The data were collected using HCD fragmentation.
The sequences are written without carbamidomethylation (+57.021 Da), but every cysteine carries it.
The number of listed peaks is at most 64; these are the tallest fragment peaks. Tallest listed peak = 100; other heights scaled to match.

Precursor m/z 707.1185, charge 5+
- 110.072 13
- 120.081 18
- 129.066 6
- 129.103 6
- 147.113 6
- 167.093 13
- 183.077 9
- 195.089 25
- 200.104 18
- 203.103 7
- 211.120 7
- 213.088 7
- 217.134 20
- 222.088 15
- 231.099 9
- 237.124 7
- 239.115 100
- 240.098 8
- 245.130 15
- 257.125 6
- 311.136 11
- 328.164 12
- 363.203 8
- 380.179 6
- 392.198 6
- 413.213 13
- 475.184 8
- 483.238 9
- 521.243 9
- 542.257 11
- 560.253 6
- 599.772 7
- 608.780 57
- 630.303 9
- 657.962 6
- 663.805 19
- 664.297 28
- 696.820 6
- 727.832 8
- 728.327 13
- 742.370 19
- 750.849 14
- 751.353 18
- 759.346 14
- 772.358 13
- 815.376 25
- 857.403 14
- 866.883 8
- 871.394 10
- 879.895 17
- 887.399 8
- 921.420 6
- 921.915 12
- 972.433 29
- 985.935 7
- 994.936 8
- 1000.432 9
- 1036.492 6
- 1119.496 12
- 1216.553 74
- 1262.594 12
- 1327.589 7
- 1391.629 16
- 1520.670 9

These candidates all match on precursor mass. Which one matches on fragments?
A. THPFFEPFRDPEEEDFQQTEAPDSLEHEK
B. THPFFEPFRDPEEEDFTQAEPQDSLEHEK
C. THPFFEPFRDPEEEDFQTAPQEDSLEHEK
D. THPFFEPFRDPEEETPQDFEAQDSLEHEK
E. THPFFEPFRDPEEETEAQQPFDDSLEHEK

E, that is, THPFFEPFRDPEEETEAQQPFDDSLEHEK. b and y ions with a match: 14 for A, 14 for B, 14 for C, 14 for D and 21 for E.

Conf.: near certain
Assignments: 110.07 is H immonium; 120.08 is F immonium; 129.10 is y_1-H2O; 147.11 is y_1; 200.10 is internal AQ; 203.10 is internal ET-CO; 211.12 is a_2; 213.09 is internal DP; 217.13 is internal PF-CO; 231.10 is internal ET; 239.12 is b_2; 245.13 is internal PF; 257.13 is internal QQ; 328.16 is internal AQQ; 380.18 is b_6(2+); 392.20 is internal PFF; 413.21 is y_3; 475.18 is internal PFDD; 483.24 is b_4; 521.24 is internal PFFE; 542.26 is y_4; 560.25 is y_9(2+); 599.77 is y_10-H2O(2+); 608.78 is y_10(2+); 630.30 is b_5; 663.81 is y_11-H2O(2+); 664.30 is y_11-NH3(2+); 727.83 is y_12-H2O(2+); 728.33 is y_12-NH3(2+); 742.37 is y_6; 750.85 is b_12(2+); 751.35 is b_12(2+) M+1; 759.35 is b_6; 772.36 is y_13(2+); 815.38 is b_13(2+); 857.40 is y_7; 871.39 is b_14-NH3(2+); 879.90 is b_14(2+); 887.40 is y_15(2+); 921.42 is b_15-H2O(2+); 921.92 is b_15-NH3(2+); 972.43 is y_8; 985.94 is b_16-H2O(2+); 994.94 is b_16(2+); 1119.50 is y_9; 1216.55 is y_10; 1327.59 is y_11-NH3